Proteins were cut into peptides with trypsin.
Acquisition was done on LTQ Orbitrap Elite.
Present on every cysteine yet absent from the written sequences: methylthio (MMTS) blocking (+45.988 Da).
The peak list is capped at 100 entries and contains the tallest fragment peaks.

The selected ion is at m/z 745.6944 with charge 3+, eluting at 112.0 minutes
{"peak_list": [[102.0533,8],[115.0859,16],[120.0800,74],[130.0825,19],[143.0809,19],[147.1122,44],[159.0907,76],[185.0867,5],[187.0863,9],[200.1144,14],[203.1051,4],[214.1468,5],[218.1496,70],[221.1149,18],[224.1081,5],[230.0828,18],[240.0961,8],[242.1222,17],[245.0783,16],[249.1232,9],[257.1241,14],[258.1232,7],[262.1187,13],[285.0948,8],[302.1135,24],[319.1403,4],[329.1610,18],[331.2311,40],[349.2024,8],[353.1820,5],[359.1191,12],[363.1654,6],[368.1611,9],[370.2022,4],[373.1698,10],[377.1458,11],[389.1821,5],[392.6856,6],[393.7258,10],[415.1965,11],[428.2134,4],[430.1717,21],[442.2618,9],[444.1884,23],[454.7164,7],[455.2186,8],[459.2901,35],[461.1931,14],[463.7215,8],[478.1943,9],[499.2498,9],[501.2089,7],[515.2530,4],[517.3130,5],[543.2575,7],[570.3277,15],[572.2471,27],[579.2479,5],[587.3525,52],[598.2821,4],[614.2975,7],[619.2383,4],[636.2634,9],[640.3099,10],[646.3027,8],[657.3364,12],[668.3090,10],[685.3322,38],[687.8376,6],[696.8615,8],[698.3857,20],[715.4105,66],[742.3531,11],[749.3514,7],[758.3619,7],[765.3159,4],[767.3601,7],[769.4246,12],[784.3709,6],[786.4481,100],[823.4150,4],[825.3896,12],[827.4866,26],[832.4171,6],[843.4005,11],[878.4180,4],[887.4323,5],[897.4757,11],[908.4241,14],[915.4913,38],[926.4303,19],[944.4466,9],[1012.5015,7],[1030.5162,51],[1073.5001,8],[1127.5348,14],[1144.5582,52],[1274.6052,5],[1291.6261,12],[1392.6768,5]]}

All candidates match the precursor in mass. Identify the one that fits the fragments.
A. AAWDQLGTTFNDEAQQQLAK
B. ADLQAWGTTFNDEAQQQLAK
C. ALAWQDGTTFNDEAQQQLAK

A. b and y ions with a match: 22 for A, 19 for B and 17 for C.

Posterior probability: 0.99
What each peak is: 115.0859 a2, 120.0800 immonium F, 143.0809 b2, 147.1122 y1, 159.0907 immonium W, 218.1496 y2, 245.0783 int(DE), 249.1232 int(TF), 257.1241 int(QQ), 258.1232 int(AW), 262.1187 int(FN), 302.1135 int(WD), 329.1610 b3, 331.2311 y3, 359.1191 int(NDE), 363.1654 int(TFN), 377.1458 int(FND), 393.7258 y7++, 430.1717 int(WDQ), 442.2618 y4-NH3, 444.1884 b4, 459.2901 y4, 478.1943 int(TFND), 501.2089 int(AWDQ), 543.2575 int(WDQL), 570.3277 y5-NH3, 572.2471 b5, 587.3525 y5, 657.3364 a6, 668.3090 b6-NH3, 685.3322 b6, 687.8376 y12-H2O++, 698.3857 y6-NH3, 715.4105 y6, 742.3531 b7, 767.3601 y14-NH3++, 769.4246 y7-NH3, 786.4481 y7, 823.4150 y15-H2O++, 825.3896 b8-H2O, 832.4171 y15++, 843.4005 b8, 897.4757 y8-H2O, 915.4913 y8, 926.4303 b9-H2O, 944.4466 b9, 1012.5015 y9-H2O, 1030.5162 y9, 1073.5001 b10-H2O, 1127.5348 y10-NH3, 1144.5582 y10, 1274.6052 y11-NH3, 1291.6261 y11, 1392.6768 y12